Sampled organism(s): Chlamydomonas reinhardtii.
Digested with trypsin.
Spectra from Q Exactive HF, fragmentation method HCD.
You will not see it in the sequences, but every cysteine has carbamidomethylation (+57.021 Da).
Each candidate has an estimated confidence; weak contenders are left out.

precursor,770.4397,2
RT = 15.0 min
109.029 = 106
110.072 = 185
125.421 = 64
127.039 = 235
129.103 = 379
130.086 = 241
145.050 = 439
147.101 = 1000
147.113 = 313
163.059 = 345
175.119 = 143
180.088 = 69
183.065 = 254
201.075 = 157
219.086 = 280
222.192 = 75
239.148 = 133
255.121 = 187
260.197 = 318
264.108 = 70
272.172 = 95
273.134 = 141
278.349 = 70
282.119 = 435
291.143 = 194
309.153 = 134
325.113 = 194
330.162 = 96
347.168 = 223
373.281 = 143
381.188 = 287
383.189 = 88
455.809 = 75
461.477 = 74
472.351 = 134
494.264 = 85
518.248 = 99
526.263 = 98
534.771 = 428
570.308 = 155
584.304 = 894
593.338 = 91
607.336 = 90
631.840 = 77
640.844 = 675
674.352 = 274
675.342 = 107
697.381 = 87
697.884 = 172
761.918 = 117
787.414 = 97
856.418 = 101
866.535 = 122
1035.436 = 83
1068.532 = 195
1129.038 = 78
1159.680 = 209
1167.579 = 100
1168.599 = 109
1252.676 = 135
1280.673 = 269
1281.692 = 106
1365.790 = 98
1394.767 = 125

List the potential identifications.
GSHVHRPPAEVLIK
Probability: 0.99

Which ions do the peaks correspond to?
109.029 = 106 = none
110.072 = 185 = Imm-H
125.421 = 64 = none
127.039 = 235 = none
129.103 = 379 = y1-H2O
130.086 = 241 = y1-NH3
145.050 = 439 = none
147.101 = 1000 = none
147.113 = 313 = y1
163.059 = 345 = none
175.119 = 143 = none
180.088 = 69 = none
183.065 = 254 = none
201.075 = 157 = none
219.086 = 280 = none
222.192 = 75 = none
239.148 = 133 = none
255.121 = 187 = none
260.197 = 318 = y2
264.108 = 70 = b3-H2O
272.172 = 95 = none
273.134 = 141 = none
278.349 = 70 = none
282.119 = 435 = b3
291.143 = 194 = none
309.153 = 134 = none
325.113 = 194 = none
330.162 = 96 = none
347.168 = 223 = none
373.281 = 143 = y3
381.188 = 287 = b4
383.189 = 88 = none
455.809 = 75 = none
461.477 = 74 = none
472.351 = 134 = y4
494.264 = 85 = int(PPAEV)
518.248 = 99 = b5
526.263 = 98 = none
534.771 = 428 = b10²⁺
570.308 = 155 = none
584.304 = 894 = b11²⁺
593.338 = 91 = none
607.336 = 90 = none
631.840 = 77 = b12-H2O²⁺
640.844 = 675 = b12²⁺
674.352 = 274 = b6
675.342 = 107 = none
697.381 = 87 = b13²⁺
697.884 = 172 = none
761.918 = 117 = none
787.414 = 97 = none
856.418 = 101 = none
866.535 = 122 = y8
1035.436 = 83 = none
1068.532 = 195 = b10
1129.038 = 78 = none
1159.680 = 209 = none
1167.579 = 100 = none
1168.599 = 109 = none
1252.676 = 135 = none
1280.673 = 269 = none
1281.692 = 106 = none
1365.790 = 98 = none
1394.767 = 125 = none

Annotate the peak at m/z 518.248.
What appears at m/z 518.248 is b5, namely the first 5 residues (GSHVH), charge 1+.

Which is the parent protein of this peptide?
cGMP-dependent protein kinase (CL-PK2, Q9FXQ0), residues 311 to 324 (other genes whose proteins hold it: 2).

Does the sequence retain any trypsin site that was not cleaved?
None.